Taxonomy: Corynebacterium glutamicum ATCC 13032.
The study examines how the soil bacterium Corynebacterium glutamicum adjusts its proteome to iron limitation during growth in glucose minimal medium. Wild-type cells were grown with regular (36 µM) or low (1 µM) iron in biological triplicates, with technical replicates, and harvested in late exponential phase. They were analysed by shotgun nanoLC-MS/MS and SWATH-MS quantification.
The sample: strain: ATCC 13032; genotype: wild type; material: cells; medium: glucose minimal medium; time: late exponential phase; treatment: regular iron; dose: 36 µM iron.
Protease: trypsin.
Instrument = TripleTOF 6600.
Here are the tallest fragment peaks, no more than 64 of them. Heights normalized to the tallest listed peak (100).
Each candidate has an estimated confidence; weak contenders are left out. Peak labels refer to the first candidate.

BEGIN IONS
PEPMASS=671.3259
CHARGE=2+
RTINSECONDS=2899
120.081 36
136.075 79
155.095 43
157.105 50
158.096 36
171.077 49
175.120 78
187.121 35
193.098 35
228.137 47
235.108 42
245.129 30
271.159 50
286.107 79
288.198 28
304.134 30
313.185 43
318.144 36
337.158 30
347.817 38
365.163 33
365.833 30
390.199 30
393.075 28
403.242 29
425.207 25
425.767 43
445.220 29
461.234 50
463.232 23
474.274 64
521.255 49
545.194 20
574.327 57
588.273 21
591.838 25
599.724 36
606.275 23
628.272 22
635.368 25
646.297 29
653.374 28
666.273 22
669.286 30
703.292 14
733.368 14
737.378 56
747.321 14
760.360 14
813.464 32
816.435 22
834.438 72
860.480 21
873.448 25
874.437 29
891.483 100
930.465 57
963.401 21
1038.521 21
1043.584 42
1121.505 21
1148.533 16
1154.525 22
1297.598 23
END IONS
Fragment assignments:
- y1+ +R, 175.120
- y5+, 574.327
- y6+ +Y, 737.378
- y7+ +P, 834.438
- y8+ +G, 891.483
- y9+ +F, 1038.521
- y2-NH3+, 245.129
- y7-H2O+, 816.435
- y8-H2O+, 873.448
- y8-NH3+, 874.437
- b2-H2O+, 171.077
- b3-H2O+, 286.107
- LAQ internal, 313.185
- GPY internal, 318.144
- imm F, 120.081
- imm Y, 136.075
Assignment: TSDFGPYLAQSR, 90%
Chemical formula: C59H88N16O20 | Theoretical neutral mass: 1340.6361 Da | Mass error: +0.9 ppm | Backbone bonds with an ion: 6 of 11 | Protein: Secreted protein (Cgl0520, Q8NSZ5) | Order not fixed by the main ion series: T1-D3, L8-S11